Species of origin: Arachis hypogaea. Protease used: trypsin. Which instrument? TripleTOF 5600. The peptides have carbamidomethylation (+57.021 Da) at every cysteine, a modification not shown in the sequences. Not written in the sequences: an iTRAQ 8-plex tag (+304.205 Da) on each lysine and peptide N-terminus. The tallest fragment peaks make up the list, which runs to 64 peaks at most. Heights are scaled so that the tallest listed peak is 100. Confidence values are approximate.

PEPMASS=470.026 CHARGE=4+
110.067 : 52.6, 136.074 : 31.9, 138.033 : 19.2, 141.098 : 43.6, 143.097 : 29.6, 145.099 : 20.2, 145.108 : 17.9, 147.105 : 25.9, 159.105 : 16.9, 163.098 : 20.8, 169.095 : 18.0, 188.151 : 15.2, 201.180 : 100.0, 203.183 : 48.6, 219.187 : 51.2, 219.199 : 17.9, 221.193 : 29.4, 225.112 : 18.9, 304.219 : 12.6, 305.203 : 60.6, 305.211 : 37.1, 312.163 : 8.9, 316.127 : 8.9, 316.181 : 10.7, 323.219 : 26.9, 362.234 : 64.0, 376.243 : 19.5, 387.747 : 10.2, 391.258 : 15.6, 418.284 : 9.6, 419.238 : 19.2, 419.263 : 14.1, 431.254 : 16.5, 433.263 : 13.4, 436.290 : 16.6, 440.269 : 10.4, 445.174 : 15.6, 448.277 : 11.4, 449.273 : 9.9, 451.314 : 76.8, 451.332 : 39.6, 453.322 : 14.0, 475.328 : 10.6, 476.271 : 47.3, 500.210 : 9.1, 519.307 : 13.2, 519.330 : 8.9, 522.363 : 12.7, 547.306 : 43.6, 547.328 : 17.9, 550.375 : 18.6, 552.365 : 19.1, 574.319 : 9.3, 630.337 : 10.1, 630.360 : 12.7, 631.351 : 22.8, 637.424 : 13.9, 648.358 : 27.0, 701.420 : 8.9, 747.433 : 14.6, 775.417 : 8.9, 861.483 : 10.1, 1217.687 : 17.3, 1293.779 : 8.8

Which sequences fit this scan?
{"GGQIDLQSHSVK": "99%"}

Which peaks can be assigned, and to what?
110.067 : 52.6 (?), 136.074 : 31.9 (?), 138.033 : 19.2 (?), 141.098 : 43.6 (?), 143.097 : 29.6 (?), 145.099 : 20.2 (?), 145.108 : 17.9 (?), 147.105 : 25.9 (?), 159.105 : 16.9 (?), 163.098 : 20.8 (?), 169.095 : 18.0 (?), 188.151 : 15.2 (?), 201.180 : 100.0 (?), 203.183 : 48.6 (?), 219.187 : 51.2 (?), 219.199 : 17.9 (?), 221.193 : 29.4 (?), 225.112 : 18.9 (?), 304.219 : 12.6 (?), 305.203 : 60.6 (?), 305.211 : 37.1 (whole tag), 312.163 : 8.9 (?), 316.127 : 8.9 (?), 316.181 : 10.7 (?), 323.219 : 26.9 (?), 362.234 : 64.0 (b1), 376.243 : 19.5 (?), 387.747 : 10.2 (y4²⁺), 391.258 : 15.6 (a2), 418.284 : 9.6 (?), 419.238 : 19.2 (?), 419.263 : 14.1 (b2), 431.254 : 16.5 (y5²⁺), 433.263 : 13.4 (?), 436.290 : 16.6 (?), 440.269 : 10.4 (?), 445.174 : 15.6 (?), 448.277 : 11.4 (?), 449.273 : 9.9 (?), 451.314 : 76.8 (y1), 451.332 : 39.6 (?), 453.322 : 14.0 (?), 475.328 : 10.6 (?), 476.271 : 47.3 (?), 500.210 : 9.1 (?), 519.307 : 13.2 (?), 519.330 : 8.9 (a3), 522.363 : 12.7 (?), 547.306 : 43.6 (b3), 547.328 : 17.9 (?), 550.375 : 18.6 (?), 552.365 : 19.1 (?), 574.319 : 9.3 (?), 630.337 : 10.1 (?), 630.360 : 12.7 (?), 631.351 : 22.8 (?), 637.424 : 13.9 (y3), 648.358 : 27.0 (?), 701.420 : 8.9 (?), 747.433 : 14.6 (a5), 775.417 : 8.9 (b5), 861.483 : 10.1 (?), 1217.687 : 17.3 (y8), 1293.779 : 8.8 (?)

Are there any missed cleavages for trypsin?
It has none.

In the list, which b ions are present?
b1, b2, b3 and b5.

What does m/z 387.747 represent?
The ion y4²⁺ gives the peak at m/z 387.747; it corresponds to the last 4 residues (HSVK), charge 2+.